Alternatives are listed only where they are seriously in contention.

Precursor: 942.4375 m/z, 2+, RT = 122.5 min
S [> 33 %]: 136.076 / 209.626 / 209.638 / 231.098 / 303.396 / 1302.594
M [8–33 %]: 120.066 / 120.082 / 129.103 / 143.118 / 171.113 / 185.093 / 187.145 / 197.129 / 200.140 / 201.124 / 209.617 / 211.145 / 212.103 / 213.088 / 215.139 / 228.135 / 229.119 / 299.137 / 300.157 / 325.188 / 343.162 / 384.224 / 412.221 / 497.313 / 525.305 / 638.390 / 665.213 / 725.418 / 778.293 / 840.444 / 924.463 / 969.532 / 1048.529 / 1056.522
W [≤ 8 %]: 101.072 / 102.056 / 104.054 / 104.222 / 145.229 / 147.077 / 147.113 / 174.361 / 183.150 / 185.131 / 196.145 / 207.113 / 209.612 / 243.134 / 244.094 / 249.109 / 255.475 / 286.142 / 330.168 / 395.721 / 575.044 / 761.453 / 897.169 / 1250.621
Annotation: 102.056 -> y(1)-H2O; 104.054 -> imm. M; 120.066 -> y(1); 136.076 -> imm. Y; 185.093 -> b(2); 231.098 -> y(2)-H2O; 249.109 -> y(2); 299.137 -> b(3); 300.157 -> int. AVE; 325.188 -> int. PNI; 330.168 -> y(3)-H2O; 384.224 -> a(4); 412.221 -> b(4); 497.313 -> a(5); 525.305 -> b(5); 638.390 -> b(6); 725.418 -> b(7); 840.444 -> b(8); 924.463 -> b(9)-NH3; 1056.522 -> b(10); 1302.594 -> b(12)
First choice: SPNIILSDTDMDYAVET (99%)
Share of listed intensity explained: 41% | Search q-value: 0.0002 | Measured neutral mass: 1882.860 Da | Peptide ends: one end was not made by the enzyme

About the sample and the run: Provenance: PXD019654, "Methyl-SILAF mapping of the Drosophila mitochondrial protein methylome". Biological source: Drosophila melanogaster. Proteolytic enzyme: trypsin. Note that fragmentation was by HCD.